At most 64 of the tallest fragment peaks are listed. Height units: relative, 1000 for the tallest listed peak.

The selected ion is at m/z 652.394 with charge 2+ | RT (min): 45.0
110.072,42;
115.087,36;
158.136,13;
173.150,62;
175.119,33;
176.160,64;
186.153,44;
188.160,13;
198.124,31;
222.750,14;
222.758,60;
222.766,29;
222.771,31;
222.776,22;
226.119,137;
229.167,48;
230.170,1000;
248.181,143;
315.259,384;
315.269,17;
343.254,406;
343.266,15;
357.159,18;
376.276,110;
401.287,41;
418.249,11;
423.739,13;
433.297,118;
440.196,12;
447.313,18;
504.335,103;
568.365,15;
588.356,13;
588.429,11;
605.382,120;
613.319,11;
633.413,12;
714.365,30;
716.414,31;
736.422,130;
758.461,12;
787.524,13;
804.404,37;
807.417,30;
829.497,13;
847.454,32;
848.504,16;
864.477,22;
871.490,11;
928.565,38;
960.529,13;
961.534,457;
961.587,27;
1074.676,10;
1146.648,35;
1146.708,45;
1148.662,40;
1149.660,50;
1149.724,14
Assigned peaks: y1 (376.276) | y2 (433.297) | y3 (504.335) | y4 (605.382) | y5 (736.422) | y6 (864.477) | y7 (961.534) | b1 (343.254) | b3 (568.365) | b6 (871.490) | y4-NH3 (588.356) | y6-NH3 (847.454) | y6-H2O 2+ (423.739) | a1 (315.259) | int PQ-CO (198.124) | int PQ (226.119) | int PQM (357.159) | tag ion (230.170)
First choice: [TMT6plex]-IPQMTAGK[TMT6plex]
Match confidence: very strong
Chemical formula: C52[13C]8H104N12[15N]2O15S | Theoretical neutral mass: 1302.7735 Da | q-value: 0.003

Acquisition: The sample under study is from Mus musculus. Conditions of this sample: strain: C57BL/6J; material: heart left ventricle. The proteins had been digested by trypsin. Spectra were recorded on Q Exactive using HCD fragmentation.